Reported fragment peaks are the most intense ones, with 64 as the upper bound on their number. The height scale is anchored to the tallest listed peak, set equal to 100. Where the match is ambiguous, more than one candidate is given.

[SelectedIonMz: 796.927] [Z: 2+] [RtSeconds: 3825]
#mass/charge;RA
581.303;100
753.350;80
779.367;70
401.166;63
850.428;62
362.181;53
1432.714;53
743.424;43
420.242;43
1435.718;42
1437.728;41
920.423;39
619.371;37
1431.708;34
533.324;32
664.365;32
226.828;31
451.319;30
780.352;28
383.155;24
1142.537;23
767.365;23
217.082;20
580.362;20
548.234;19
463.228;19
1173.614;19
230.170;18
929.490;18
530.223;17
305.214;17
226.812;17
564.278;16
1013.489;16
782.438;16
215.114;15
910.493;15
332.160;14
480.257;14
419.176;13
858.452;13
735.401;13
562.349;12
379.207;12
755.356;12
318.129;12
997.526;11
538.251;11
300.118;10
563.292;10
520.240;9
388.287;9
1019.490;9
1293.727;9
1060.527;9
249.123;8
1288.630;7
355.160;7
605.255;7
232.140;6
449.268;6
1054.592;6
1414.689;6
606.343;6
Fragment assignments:
m/z 305.214: cleaved tag
m/z 420.242: b1
m/z 451.319: y1
m/z 533.324: b2
m/z 562.349: y2-18
m/z 580.362: y2
m/z 664.365: b3
m/z 735.401: b4
m/z 743.424: y3
m/z 850.428: b5
m/z 858.452: y4
m/z 929.490: y5
m/z 1013.489: b6
m/z 1060.527: y6
m/z 1142.537: b7
m/z 1173.614: y7
Possible identities:
1. [TMTpro]-DLMADYEK[TMTpro], probability 99%
Chemical formula: C58[13C]14H115N11[15N]4O22S
Backbone bonds with an ion: 7 of 7
Taxon: Bdellovibrio bacteriovorus
Precursor neutral mass: 1591.839 Da
Residues the ladder does not order: none
Likely interfering peptide: [TMTpro]-GSLGYQSPEQTDAIGGAGATVGESMNVQR, charge 4, m/z 796.89; its peaks: b2 449.268, b4 619.371, b5 782.438, b6 910.493, y8 920.423, b7 997.526, y9 1019.490

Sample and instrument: Derived from Bdellovibrio bacteriovorus HD100. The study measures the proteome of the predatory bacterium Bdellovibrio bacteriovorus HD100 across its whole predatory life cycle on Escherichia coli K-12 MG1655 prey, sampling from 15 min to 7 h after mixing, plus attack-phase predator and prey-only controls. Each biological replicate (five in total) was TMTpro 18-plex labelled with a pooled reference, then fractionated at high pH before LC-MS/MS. Experimental condition: strain: HD100 and K-12 MG1655; material: cell pellet; genotype: wild type; medium: Ca/HEPES buffer. The protease used was trypsin. The experiment used Orbitrap Fusion Lumos as its mass spectrometer.